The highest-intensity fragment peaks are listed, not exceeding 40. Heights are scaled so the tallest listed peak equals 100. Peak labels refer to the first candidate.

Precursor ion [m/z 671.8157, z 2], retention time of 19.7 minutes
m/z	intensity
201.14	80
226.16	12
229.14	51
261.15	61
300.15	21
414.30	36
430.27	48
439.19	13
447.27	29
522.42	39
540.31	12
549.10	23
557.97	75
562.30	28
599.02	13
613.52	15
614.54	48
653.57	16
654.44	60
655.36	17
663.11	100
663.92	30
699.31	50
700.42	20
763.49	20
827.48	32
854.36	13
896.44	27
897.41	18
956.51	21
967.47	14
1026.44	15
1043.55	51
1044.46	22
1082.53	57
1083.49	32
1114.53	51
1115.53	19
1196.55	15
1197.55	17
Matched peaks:
261.15: y2+ +NK
447.27: y4+ +AD
562.30: y5+ +D
699.31: y6+ +H
827.48: y7+ +K
414.30: y7++
956.51: y8+ +E
1043.55: y9+ +S
522.42: y9++
1114.53: y10+ +A
557.97: y10++
614.54: y11++ +L
229.14: b2+ +DL
300.15: b3+ +A
896.44: b8+
967.47: b9+ +A
1082.53: b10+ +D
1196.55: b11+ +N
599.02: b11++
430.27: y4-NH3+
1026.44: y9-NH3+
763.49: b7-H2O+
201.14: a2+
663.11: parent-H2O++
700.42: y6+ iso1
897.41: b8+ iso1
1044.46: y9+ iso1
1083.49: b10+ iso1
1115.53: y10+ iso1
Best candidate: DLASEKHDADNK, probability 0.99
Modified residues: none
Calculated mass: 1341.6161 Da
Matched intensity: 83%
Bonds covered: 11 of 11
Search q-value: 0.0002
Observed mass: 1341.617 Da
Residues whose order the peaks leave open: none

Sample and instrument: Conditions of this sample: organism: enrichment culture (Acetobacterium wieringae and Comamonas sp.); material: cells; medium: H2/bicarbonate minimal medium; treatment: no isoprene; time: 10 days. enzyme=trypsin. MS instrument: Orbitrap Fusion Lumos | fragmentation: HCD. Fragment masses are of low resolution, good to about 0.5 m/z.